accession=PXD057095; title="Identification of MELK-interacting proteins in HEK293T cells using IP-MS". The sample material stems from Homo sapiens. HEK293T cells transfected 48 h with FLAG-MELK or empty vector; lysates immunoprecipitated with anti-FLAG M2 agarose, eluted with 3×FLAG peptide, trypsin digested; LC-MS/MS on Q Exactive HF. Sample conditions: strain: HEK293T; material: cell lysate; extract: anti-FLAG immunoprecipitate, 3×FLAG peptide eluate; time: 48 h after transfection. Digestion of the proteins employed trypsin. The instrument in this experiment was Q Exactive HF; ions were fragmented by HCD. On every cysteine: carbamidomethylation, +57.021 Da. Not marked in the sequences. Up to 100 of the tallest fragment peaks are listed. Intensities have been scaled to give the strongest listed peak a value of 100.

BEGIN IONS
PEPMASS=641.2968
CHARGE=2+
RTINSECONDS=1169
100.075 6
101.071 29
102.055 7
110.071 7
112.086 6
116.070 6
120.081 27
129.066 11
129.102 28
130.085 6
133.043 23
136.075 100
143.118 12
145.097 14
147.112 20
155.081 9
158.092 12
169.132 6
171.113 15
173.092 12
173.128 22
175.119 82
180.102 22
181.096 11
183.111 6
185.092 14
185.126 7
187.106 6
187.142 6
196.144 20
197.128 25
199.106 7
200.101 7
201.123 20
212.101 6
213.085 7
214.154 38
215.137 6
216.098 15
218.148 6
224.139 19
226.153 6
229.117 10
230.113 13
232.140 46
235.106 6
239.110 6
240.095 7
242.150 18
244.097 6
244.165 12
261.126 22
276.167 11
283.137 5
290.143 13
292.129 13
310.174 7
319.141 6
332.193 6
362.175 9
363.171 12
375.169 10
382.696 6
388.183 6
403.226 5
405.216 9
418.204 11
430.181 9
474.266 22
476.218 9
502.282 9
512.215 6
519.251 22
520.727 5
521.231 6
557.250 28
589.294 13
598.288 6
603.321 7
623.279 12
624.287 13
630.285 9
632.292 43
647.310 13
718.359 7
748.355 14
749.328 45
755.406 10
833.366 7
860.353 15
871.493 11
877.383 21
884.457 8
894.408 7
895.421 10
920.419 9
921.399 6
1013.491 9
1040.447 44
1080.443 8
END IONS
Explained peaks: a1 (101.071) | imm(R-NH3) (112.086) | imm(C(cam)) (133.043) | imm(Y) (136.075) | y1-NH3 (158.092) | y1 (175.119) | a2 (214.154) | b2-H2O (224.139) | b2 (242.150) | y2 (290.143) | y6++ (375.169) | b3-NH3 (388.183) | y3 (403.226) | b3 (405.216) | y4 (474.266) | y8-NH3++ (512.215) | y8++ (520.727) | y8++ isotope (521.231) | y5 (589.294) | precursor-H2O++ (632.292) | y6 (749.328) | y7-NH3 (860.353) | y7 (877.383) | y8 (1040.447)
Possible peptides:
* QLYQCDAIDR | 0.99
Molecular formula: C53H84N16O19S
Intensity explained: 41%
Bond coverage: 8 of 9
Source protein: Probable ATP-dependent RNA helicase DHX40 (DHX40, Q8IX18)
Position in protein: 466-475
Species: Homo sapiens